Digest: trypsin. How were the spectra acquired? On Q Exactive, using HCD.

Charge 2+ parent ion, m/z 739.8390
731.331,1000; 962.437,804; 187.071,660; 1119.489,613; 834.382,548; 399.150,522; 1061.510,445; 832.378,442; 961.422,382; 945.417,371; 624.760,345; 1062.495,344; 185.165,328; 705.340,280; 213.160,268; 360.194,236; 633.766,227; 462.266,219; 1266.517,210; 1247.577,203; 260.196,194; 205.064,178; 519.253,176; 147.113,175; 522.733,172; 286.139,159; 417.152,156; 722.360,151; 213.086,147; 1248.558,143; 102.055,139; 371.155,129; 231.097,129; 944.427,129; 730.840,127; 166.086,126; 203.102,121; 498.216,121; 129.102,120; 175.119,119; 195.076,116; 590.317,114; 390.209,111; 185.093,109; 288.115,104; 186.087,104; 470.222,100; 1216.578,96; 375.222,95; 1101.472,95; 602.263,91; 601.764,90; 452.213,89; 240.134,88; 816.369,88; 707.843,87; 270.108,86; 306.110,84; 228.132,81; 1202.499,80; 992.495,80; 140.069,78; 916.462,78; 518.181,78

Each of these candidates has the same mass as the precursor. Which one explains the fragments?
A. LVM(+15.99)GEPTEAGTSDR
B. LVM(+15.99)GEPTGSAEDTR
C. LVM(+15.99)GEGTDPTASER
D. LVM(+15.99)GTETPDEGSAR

D - LVM(+15.99)GTETPDEGSAR. The b and y ions that match come to 7 for A, 6 for B, 6 for C and 11 for D.

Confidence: very likely, 90%
Fragment assignments: imm. E 102.055, y(1) 175.119, a(2) 185.165, b(2) 213.160, internal M(+15.99)GT 306.110, b(3) 360.194, y(4) 390.209, internal PDEG 399.150, y(5) 519.253, y(10)-H2O(2+) 522.733, y(12)-CH4SO(2+) 601.764, y(12)-CH4SO(2+) 13C 602.263, y(12)-H2O(2+) 624.760, y(12)(2+) 633.766, parent-CH4SO(2+) 707.843, parent-H2O(2+) 730.840, y(7) 731.331, y(8) 832.378, y(9) 961.422, y(11)-H2O 1101.472, y(11) 1119.489, y(12) 1266.517